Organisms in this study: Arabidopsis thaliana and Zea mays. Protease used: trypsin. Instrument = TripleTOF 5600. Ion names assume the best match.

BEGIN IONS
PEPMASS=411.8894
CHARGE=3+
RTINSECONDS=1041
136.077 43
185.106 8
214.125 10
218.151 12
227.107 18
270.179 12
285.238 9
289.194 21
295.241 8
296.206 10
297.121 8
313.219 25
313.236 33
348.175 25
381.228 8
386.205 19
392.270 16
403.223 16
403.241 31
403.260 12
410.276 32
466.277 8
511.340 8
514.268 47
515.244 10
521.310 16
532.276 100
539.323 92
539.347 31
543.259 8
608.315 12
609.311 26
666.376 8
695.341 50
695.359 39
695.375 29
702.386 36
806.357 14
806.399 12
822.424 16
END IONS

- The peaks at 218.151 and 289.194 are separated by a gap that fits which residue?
  The observed gap, 71.043, agrees with the residue mass of alanine (A), 71.037.

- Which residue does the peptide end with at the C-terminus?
  Lysine [K].

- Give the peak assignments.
  218.151 [y2+] | 289.194 [y3+] | 403.241 [y4+] | 532.276 [y5+] | 695.341 [y6+] | 348.175 [y6++] | 313.219 [b3+] | 410.276 [b4+] | 539.323 [b5+] | 702.386 [b6+] | 386.205 [y4-NH3+] | 514.268 [y5-H2O+] | 515.244 [y5-NH3+] | 806.357 [y7-H2O+] | 392.270 [b4-H2O+] | 521.310 [b5-H2O+] | 227.107 [internal-PE] | 136.077 [Y immonium]

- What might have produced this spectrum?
  KLAPEYENAAK 99%

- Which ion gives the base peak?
  m/z: 532.276 | Ion: y5+ | Description: the last 5 residues (ENAAK), charge 1+

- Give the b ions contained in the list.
  b3, b4, b5 and b6.